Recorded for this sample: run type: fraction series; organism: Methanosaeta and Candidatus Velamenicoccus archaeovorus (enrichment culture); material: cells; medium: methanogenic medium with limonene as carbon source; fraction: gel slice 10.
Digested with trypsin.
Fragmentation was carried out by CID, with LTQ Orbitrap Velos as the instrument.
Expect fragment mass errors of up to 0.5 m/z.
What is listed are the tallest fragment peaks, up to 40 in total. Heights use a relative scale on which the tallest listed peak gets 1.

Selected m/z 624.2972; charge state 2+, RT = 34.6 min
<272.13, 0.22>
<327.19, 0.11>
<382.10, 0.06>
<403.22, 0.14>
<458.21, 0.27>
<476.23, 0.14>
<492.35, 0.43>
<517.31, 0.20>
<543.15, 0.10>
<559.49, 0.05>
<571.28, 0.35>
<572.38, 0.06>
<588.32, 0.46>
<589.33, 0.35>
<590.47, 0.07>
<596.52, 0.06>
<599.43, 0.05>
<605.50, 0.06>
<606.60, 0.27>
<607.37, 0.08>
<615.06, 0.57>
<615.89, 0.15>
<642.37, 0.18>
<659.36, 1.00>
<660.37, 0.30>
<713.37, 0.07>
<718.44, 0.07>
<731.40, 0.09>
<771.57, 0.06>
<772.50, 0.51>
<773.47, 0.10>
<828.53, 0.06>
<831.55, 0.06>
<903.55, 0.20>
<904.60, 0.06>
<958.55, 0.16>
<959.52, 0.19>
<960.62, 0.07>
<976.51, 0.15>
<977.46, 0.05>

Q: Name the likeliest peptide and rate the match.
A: ESGAMIAANMPR
Confidence: 99%
Competing matches: n/a

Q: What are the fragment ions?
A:
- y2, 272.13
- b4-H2O, 327.19
- y3, 403.22
- b5-H2O, 458.21
- b5, 476.23
- y4, 517.31
- b6-H2O or y5-NH3, 571.28
- y5, 588.32
- p-H2O++, 615.06
- b7-H2O or y6-NH3, 642.37
- y6, 659.36
- b8-H2O, 713.37
- b8, 731.40
- y7, 772.50
- y7 isotope, 773.47
- b9-NH3, 828.53
- y8, 903.55
- y8 isotope, 904.60
- b10-H2O, 958.55
- b10-NH3, 959.52
- b10-NH3 isotope, 960.62
- b10, 976.51
- b10 isotope, 977.46

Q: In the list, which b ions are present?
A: b5, b8 and b10.

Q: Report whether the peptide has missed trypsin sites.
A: No missed cleavages.